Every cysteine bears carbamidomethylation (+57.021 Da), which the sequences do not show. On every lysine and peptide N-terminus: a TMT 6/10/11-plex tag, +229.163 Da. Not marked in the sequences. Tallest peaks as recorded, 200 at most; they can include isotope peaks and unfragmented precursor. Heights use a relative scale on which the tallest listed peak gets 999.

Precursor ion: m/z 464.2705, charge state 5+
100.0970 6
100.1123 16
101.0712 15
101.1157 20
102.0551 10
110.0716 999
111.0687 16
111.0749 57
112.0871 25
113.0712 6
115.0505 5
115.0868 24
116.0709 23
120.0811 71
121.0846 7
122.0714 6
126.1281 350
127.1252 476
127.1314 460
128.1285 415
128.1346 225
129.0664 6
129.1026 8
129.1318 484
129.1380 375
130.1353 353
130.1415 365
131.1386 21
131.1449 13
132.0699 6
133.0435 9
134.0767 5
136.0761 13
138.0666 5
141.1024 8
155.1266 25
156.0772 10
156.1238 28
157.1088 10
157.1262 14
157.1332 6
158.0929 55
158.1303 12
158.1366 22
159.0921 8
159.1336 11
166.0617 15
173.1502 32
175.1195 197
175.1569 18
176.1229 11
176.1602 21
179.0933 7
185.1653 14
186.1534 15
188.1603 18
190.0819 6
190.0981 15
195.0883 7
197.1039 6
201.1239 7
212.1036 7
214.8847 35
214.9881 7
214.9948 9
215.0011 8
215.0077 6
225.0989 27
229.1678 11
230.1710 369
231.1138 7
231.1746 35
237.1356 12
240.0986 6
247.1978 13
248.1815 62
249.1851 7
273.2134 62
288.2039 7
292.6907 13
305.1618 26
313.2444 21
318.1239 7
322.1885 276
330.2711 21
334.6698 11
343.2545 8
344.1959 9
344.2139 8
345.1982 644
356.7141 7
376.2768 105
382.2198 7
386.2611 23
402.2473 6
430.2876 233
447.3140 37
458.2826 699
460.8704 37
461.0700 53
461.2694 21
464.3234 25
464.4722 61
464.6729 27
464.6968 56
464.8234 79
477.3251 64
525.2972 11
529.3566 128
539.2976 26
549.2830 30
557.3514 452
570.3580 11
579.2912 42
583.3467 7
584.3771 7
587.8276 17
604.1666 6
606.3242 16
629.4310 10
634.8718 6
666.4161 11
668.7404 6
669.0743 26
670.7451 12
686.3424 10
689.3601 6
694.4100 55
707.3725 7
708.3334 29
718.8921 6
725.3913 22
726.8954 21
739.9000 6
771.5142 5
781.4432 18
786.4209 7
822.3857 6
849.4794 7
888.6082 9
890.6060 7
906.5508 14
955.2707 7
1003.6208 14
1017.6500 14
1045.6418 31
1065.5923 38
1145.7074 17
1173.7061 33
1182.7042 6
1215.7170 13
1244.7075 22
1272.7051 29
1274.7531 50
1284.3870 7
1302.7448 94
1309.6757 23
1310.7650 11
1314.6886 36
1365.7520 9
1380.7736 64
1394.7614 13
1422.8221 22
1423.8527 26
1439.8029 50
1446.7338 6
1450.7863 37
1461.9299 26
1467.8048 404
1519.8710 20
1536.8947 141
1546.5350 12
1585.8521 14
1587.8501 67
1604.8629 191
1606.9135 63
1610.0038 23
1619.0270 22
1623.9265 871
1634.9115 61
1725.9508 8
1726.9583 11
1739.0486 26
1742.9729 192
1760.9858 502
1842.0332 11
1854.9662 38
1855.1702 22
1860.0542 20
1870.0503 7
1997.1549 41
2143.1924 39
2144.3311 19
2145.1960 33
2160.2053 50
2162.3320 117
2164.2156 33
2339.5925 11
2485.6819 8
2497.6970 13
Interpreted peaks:
175.1195  y1
322.1885  y2
579.2912  y4
708.3334  y5
1065.5923  y6
1536.8947  y8
1623.9265  y9
1760.9858  y10
1860.0542  y11
345.1982  b1
458.2826  b2
557.3514  b3
694.4100  b4
781.4432  b5
1610.0038  b8
1739.0486  b9
157.1088  y1-H2O
158.0929  y1-NH3
305.1618  y2-NH3
1519.8710  y8-NH3
1606.9135  y9-NH3
1742.9729  y10-H2O
1842.0332  y11-H2O
382.2198  b5-H2O^2
430.2876  a2
529.3566  a3
666.4161  a4
460.8704  prec-NH3^5
197.1039  internal HS-CO
225.0989  internal HS
237.1356  internal VH
101.0712  imm. Q
102.0551  imm. E
110.0716  imm. H
112.0871  imm. R-NH3
120.0811  imm. F
230.1710  intact tag
126.1281  reporter ion
127.1252  reporter ion
127.1314  reporter ion
128.1285  reporter ion
128.1346  reporter ion
129.1318  reporter ion
129.1380  reporter ion
130.1353  reporter ion
130.1415  reporter ion
131.1386  reporter ion
131.1449  reporter ion
111.0749  imm. H iso1
121.0846  imm. F iso1
176.1229  y1 iso1
231.1746  intact tag iso1
461.0700  prec-NH3^5 iso1
461.2694  prec-NH3^5 iso2
Putative peptide: DLVHSNKKEQEFR
How sure: 0.99
Theoretical neutral mass: 2316.3159 Da; Explained intensity: 74%; Source protein: Thyroid hormone receptor-associated protein 3 (THRAP3, Q9Y2W1); Protein positions: 596-608; Taxon: Homo sapiens; Precursor neutral mass: 2316.316 Da

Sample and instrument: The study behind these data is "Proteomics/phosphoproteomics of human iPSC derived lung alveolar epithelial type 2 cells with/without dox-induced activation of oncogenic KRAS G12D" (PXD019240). Species sampled: Homo sapiens. The sample: strain: iPSC line with NKX2-1 GFP and SFTPC tdTomato reporters; material: iPSC-derived alveolar epithelial type 2 cells; genotype: doxycycline-inducible KRAS G12D in AAVS1; extract: whole proteome; tmt mix: doxycycline vs vehicle. Digestion: trypsin. The spectra were recorded on Q Exactive HF-X. Where isotope peaks gave a fragment's charge, it was converted to its singly charged m/z.